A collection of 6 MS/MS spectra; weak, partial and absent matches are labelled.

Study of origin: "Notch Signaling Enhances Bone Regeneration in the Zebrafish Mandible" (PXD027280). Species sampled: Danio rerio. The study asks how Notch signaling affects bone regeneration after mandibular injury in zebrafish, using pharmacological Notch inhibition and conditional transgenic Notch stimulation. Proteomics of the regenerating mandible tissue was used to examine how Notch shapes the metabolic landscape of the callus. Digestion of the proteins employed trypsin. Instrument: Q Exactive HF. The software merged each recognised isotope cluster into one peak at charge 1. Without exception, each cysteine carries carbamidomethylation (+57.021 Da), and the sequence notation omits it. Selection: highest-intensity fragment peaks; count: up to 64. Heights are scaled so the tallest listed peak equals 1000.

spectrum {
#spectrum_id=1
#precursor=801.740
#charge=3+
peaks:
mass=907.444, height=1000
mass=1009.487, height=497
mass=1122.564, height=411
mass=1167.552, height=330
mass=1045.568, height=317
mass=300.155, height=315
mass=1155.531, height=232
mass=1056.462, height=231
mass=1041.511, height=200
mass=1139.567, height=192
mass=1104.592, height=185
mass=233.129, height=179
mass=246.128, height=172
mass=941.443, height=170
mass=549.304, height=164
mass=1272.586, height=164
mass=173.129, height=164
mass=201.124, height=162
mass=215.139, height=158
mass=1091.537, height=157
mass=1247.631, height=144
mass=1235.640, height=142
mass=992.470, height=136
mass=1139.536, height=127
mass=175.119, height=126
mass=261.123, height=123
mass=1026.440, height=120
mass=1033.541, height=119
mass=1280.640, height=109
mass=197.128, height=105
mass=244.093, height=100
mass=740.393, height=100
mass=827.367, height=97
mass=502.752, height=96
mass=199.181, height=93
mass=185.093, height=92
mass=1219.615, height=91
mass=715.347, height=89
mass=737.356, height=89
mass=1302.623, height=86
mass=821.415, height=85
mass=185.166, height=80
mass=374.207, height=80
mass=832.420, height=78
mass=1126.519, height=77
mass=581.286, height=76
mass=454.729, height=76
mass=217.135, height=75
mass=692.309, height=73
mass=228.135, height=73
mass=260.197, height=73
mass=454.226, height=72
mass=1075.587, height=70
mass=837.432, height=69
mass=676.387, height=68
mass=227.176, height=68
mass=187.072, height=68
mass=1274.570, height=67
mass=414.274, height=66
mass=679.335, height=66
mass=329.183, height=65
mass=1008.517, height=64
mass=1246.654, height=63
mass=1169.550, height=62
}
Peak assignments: 260.197 is y2 +IK, 821.415 is y7, 454.729 is y8^2 +S, 1009.487 is y9 +T, 1122.564 is y10 +L, 1235.640 is y11 +I, 581.286 is b5, 907.444 is b8 +PTQ, 454.226 is b8^2, 502.752 is b9^2 +P, 1167.552 is b10 +Y, 1280.640 is b11 +I, 992.470 is y9-NH3, 941.443 is b17-NH3^2, 246.128 is a2, 1139.567 is a10, 374.207 is internal-PYI
Proposed sequence: CIAVHPTQPYILTSSDDMLIK with an M+1 precursor
Confidence: 90%

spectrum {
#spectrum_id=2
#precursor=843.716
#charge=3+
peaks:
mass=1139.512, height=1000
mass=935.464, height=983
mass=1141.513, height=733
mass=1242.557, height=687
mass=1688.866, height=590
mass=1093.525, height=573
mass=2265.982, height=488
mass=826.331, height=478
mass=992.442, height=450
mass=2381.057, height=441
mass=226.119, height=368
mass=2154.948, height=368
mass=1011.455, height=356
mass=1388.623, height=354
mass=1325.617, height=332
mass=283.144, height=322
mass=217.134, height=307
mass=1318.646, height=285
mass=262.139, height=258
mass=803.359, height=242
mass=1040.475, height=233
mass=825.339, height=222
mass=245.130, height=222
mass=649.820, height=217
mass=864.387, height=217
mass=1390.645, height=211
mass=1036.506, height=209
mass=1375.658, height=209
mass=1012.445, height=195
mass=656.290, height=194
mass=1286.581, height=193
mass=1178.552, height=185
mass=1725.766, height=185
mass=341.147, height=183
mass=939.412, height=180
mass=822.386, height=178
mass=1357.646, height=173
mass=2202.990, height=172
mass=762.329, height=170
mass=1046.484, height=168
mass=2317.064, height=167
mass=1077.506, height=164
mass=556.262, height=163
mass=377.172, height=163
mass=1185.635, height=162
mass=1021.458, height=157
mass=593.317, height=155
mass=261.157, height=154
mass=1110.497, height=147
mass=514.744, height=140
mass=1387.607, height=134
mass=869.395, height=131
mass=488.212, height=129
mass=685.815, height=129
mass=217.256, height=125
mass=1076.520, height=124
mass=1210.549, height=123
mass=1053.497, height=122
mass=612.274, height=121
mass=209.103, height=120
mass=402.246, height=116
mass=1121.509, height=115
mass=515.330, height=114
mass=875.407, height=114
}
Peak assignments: 262.139 is y2 +DK, 377.172 is y3 +D, 826.331 is y7, 939.412 is y8 +I, 1040.475 is y9 +T, 1141.513 is y10 +T, 1242.557 is y11 +T, 1725.766 is y15, 2381.057 is y21, 245.130 is b2 +FP, 488.212 is b4 +QD, 803.359 is b7 +SLD, 1011.455 is b9 +AH, 1139.512 is b10 +Q, 1286.581 is b11 +F, 1387.607 is b12 +T, 762.329 is y7-CH4SO, 875.407 is y8-CH4SO, 1077.506 is y10-CH4SO, 1178.552 is y11-CH4SO, 1325.617 is y12-CH4SO, 1012.445 is y18-NH3^2, 2265.982 is y20-H2O, 2317.064 is y21-CH4SO, 1121.509 is b10-H2O, 685.815 is b12-NH3^2, 2202.990 is b20-CH4SO, 217.134 is a2, 209.103 is internal-AH, 226.119 is internal-PQ, 341.147 is internal-PQD, 656.290 is internal-PQDSLD
Proposed sequence: FPQDSLDAHQFTTTINTM(ox)SDDK with an M+1 precursor
Confidence: 98%

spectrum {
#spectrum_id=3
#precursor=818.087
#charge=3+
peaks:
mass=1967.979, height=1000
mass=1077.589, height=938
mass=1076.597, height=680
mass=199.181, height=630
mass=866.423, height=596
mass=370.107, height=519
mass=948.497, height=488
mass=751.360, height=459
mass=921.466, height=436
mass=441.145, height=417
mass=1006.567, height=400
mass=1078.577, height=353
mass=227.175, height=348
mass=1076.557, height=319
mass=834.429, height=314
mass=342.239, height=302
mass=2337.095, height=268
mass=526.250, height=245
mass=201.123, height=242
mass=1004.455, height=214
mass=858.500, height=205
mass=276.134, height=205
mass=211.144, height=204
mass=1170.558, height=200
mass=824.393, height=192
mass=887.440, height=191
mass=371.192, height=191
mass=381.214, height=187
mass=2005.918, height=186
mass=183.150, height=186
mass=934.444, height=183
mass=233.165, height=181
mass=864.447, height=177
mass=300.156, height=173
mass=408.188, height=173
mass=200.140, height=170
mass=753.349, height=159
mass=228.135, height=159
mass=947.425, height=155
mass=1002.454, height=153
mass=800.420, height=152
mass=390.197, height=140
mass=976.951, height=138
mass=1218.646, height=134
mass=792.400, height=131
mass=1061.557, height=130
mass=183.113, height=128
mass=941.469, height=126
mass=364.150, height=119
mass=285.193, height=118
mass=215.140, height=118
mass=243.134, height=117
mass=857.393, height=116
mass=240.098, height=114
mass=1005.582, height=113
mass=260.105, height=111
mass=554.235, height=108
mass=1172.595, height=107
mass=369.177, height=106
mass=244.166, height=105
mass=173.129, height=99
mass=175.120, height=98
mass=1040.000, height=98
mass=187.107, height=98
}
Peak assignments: 526.250 is y4, 751.360 is y6 +PQ, 864.447 is y7 +L, 921.466 is y8 +G, 1967.979 is y17, 227.175 is b2 +LL, 834.429 is b8-H2O, 199.181 is a2, 369.177 is internal-PVGD, 371.192 is internal-LEQ
Proposed sequence: LLEQPVGDWLEHIGLPQYESK with an M+1 precursor
Confidence: 80%
Close rivals: LLEQ(deam)PVGDWLEHIGLPQYESK, 10%

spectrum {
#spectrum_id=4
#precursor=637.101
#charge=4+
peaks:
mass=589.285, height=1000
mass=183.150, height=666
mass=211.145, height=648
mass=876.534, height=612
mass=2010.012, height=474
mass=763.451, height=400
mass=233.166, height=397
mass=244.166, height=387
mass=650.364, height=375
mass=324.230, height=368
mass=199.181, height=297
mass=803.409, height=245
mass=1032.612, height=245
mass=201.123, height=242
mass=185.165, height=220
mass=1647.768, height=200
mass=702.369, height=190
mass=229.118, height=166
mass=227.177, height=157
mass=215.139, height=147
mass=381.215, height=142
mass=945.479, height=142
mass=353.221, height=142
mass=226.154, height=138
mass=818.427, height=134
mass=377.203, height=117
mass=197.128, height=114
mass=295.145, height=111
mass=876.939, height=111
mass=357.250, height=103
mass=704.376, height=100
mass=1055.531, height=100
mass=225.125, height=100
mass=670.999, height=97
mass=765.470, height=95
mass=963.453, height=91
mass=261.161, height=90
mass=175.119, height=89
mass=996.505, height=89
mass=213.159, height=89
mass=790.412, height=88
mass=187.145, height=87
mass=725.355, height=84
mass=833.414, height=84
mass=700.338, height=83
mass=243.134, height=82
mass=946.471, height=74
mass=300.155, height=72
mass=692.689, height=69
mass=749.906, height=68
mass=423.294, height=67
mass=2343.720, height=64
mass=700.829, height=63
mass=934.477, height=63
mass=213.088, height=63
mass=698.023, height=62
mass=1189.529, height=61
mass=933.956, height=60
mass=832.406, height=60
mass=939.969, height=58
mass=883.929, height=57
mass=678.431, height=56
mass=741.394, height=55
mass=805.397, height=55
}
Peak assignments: 244.166 is y2 +PK, 357.250 is y3 +L, 678.431 is y6 +HAI, 765.470 is y7 +S, 749.906 is y13^2, 2010.012 is y18, 741.394 is y20^3 +LV, 211.145 is b2 +IP, 324.230 is b3 +I, 934.477 is b17^2, 692.689 is b19^3 +HA, 226.154 is y2-H2O, 996.505 is y18-H2O^2, 183.150 is a2, 423.294 is internal-PILV
Proposed sequence: IPILVGTTN(deam)HEFGWTLSHAILPK
Confidence: 75%
Close rivals: IPILVGTTNHEFGWTLSHAILPK with an M+1 precursor, 5%; something unlisted, 20%

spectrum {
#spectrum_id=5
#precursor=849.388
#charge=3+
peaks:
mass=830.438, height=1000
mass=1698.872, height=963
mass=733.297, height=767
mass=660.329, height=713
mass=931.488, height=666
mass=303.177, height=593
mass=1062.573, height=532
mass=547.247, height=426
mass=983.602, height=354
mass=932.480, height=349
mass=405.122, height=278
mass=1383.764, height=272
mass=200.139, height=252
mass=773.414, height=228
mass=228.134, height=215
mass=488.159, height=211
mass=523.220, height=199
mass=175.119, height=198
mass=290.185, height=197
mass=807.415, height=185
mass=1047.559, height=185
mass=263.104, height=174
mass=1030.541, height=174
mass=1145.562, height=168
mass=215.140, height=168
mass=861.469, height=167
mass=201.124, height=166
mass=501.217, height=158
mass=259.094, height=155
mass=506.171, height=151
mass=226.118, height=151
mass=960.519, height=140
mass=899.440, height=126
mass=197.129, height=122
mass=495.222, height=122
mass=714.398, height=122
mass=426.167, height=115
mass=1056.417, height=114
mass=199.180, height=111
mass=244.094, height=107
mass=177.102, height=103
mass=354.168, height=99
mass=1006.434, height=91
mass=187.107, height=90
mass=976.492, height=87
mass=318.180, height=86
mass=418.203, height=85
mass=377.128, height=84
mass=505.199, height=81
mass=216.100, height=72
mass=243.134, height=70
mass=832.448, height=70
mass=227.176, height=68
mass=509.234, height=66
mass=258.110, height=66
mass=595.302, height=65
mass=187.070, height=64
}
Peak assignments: 175.119 is y1 +R, 303.177 is y2 +Q, 418.203 is y3 +D, 547.247 is y4 +E, 660.329 is y5 +I, 773.414 is y6 +L, 830.438 is y7 +G, 931.488 is y8 +T, 1030.541 is y9 +V, 1145.562 is y10 +D, 405.122 is b3 +CN(-nh3)F, 506.171 is b4 +T, 733.297 is b6 +NL, 488.159 is b4-H2O, 377.128 is a3, 199.180 is internal-LI-CO, 200.139 is internal-NL-CO, 201.124 is internal-VT, 215.140 is internal-IE-CO, 216.100 is internal-TN, 227.176 is internal-LI, 228.134 is internal-NL, 243.134 is internal-IE, 244.094 is internal-DQ, 258.110 is internal-QE, 263.104 is internal-FD, 426.167 is internal-YFD
Proposed sequence: CN(-nh3)FTNLQETYFDVTGLIEDQR
Confidence: 70%
Close rivals: something unlisted, 30%

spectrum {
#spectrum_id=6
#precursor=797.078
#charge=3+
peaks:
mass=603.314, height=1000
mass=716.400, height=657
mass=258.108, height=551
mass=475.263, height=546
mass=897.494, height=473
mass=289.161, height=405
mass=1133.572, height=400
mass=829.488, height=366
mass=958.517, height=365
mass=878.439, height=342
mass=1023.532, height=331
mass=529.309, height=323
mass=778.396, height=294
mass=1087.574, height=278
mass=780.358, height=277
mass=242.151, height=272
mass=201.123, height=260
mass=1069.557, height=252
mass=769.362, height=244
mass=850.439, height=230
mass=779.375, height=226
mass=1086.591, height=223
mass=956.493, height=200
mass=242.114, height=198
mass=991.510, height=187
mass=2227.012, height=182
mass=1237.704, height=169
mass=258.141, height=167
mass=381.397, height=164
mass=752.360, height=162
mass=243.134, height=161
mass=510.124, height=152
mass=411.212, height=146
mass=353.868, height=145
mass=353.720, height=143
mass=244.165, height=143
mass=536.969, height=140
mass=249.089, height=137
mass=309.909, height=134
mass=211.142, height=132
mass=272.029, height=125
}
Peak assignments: 289.161 is y2 +NR, 475.263 is y4 +SV, 603.314 is y5 +Q, 716.400 is y6 +L, 829.488 is y7 +L, 958.517 is y8 +E, 1086.591 is y9 +Q, 249.089 is b2 +M(ox)T, 1069.557 is y9-NH3, 242.151 is internal-AGL
Proposed sequence: M(ox)TAGLNQTVQELQELLQSVNR with an M+1 precursor
Confidence: 85%
Close rivals: something unlisted, 15%